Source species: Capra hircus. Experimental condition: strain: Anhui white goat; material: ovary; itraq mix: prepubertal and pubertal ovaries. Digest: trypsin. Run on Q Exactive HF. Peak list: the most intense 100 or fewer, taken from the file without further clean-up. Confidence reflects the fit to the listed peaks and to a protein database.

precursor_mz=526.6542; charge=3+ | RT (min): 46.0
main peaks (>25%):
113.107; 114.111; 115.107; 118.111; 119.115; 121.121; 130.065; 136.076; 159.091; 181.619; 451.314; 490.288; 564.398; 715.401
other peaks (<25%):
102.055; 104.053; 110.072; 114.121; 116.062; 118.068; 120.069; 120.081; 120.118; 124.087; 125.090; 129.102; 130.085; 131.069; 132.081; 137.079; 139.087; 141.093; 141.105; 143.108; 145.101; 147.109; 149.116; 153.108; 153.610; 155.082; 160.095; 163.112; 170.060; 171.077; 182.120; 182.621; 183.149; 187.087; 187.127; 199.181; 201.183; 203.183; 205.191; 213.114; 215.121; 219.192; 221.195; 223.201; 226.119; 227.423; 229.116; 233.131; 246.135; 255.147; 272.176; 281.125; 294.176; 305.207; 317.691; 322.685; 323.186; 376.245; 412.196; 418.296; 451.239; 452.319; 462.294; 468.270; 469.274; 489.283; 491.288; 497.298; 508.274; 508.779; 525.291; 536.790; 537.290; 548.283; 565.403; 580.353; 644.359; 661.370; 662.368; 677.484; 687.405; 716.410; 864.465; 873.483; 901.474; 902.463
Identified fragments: y1 at 451.314 | y2 at 564.398 | y3 at 677.484 | b1 at 376.245 | b2 at 490.288 | b4 at 644.359 | b5 at 715.401 | b6 at 901.474 | a2 at 462.294 | a5 at 687.405 | a6 at 873.483 | internal PGA at 226.119 | internal PGAW at 412.196 | immonium W at 159.091 | reporter at 113.107 | reporter at 114.111 | reporter at 114.121 | reporter at 115.107 | reporter at 118.111 | reporter at 119.115 | reporter at 120.118 | reporter at 121.121 | immonium W iso1 at 160.095 | y1 iso1 at 452.319 | b2 iso1 at 491.288 | y2 iso1 at 565.403 | b5 iso1 at 716.410
Assignment: (itraq8)-ANPGAWILK(itraq8), 99%
PTMs: an iTRAQ 8-plex tag on the N-terminus and an iTRAQ 8-plex tag on K9; Chemical formula: C60[13C]14H120N18[15N]2O17; Calculated monoisotopic mass: 1576.9551 Da; Precursor mass error: -9.1 ppm; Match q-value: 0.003; Species: Capra hircus